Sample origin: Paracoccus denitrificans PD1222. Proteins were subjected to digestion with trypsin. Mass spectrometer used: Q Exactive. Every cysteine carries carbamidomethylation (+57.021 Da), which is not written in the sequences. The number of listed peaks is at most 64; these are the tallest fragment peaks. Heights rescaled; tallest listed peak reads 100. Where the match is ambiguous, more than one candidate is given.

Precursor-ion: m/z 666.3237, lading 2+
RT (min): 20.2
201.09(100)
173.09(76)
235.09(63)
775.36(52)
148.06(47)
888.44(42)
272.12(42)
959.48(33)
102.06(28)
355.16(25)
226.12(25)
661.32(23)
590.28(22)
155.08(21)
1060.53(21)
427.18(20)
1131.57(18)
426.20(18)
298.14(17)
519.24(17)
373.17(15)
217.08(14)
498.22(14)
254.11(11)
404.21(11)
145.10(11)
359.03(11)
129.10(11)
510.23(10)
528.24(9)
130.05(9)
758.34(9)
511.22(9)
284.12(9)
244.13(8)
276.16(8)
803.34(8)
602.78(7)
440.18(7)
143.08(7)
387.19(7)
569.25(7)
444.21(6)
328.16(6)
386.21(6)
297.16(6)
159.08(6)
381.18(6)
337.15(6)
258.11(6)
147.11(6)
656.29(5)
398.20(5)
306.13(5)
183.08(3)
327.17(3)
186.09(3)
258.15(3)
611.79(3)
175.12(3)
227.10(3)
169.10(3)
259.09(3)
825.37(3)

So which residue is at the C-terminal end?
The residue is lysine (K).

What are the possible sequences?
  AEATALNAADQEK | secure, 99%

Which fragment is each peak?
Imm-E 102.06 | y1-H2O 129.10 | internal AA 143.08 | y1 147.11 | a2 173.09 | b2-H2O 183.08 | internal NA 186.09 | b2 201.09 | a3 244.13 | b3-H2O 254.11 | internal QE 258.11 | y2-H2O 258.15 | b3 272.12 | y2 276.16 | b4-H2O 355.16 | b4 373.17 | y3-H2O 386.21 | y3-NH3 387.19 | y3 404.21 | b5-H2O 426.20 | b5 444.21 | y4 519.24 | y5 590.28 | y6 661.32 | y7-NH3 758.34 | y7 775.36 | y8 888.44 | y9 959.48 | y10 1060.53 | y11 1131.57
Probable second peptide in the scan: EAAANAPAEEAASE, 2+, precursor 665.79. Ions: y1 148.06 | y2 235.09 | y3 306.13 | b6 528.24 | y8 803.34 | b9 825.37